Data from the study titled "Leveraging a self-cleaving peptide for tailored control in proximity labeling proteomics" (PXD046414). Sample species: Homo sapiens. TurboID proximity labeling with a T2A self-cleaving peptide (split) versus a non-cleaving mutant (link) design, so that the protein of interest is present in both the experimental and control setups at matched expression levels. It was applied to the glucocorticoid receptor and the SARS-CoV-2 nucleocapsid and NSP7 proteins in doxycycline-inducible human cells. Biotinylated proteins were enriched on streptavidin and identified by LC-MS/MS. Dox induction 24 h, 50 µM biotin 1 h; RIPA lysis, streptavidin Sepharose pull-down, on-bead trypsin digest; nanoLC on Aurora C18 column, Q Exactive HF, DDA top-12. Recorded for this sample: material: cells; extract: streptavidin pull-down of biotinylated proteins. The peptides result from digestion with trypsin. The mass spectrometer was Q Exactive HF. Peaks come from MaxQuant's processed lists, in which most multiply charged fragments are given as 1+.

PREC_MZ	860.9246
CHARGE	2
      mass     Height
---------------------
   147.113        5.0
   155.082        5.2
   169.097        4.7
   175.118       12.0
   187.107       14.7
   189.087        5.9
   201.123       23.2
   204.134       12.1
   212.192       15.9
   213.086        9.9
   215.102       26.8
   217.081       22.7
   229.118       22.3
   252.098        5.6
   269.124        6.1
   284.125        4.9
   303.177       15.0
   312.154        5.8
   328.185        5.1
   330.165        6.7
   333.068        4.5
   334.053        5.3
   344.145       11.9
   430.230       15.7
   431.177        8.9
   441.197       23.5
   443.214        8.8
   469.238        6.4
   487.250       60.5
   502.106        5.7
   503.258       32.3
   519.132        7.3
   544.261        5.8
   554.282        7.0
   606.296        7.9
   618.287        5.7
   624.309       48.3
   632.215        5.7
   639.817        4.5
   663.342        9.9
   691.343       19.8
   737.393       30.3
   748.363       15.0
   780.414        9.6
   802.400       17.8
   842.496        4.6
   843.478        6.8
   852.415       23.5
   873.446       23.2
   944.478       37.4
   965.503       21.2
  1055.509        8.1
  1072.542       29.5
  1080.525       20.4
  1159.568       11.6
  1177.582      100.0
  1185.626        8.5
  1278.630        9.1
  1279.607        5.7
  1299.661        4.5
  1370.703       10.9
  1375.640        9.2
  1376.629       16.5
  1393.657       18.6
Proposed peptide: VDIDTPDIDIHGPEGK
Estimated probability: 99%
PTMs: none | Error: +1.8 ppm | Share of listed intensity explained: 67% | Bond coverage: 13 of 15 | Source protein: Neuroblast differentiation-associated protein AHNAK (AHNAK, Q09666) | Location: 4096-4111 | Species: Homo sapiens | Measured neutral mass: 1719.835 Da
Assigned peaks: y1 = 147.113, GP internal = 155.082, a2 = 187.107, DT-CO internal = 189.087, DI-CO internal = 201.123, y2 = 204.134, PD internal = 213.086, b2 = 215.102, DT internal = 217.081, DI internal = 229.118, GPE internal = 284.125, IDT-H2O internal = 312.154, b3 = 328.185, IDT internal = 330.165, DID internal = 344.145, y4 = 430.230, PDID internal = 441.197, b4 = 443.214, y5-H2O = 469.238, y5 = 487.250, b5 = 544.261, PDIDI internal = 554.282, y6-H2O = 606.296, y6 = 624.309, y12++ = 639.817, PDIDIH internal = 691.343, y7 = 737.393, y8 = 852.415, y9 = 965.503, y10 = 1080.525, y11-H2O = 1159.568, y11 = 1177.582, y12 = 1278.630, y13-H2O = 1375.640, y13-NH3 = 1376.629, y13 = 1393.657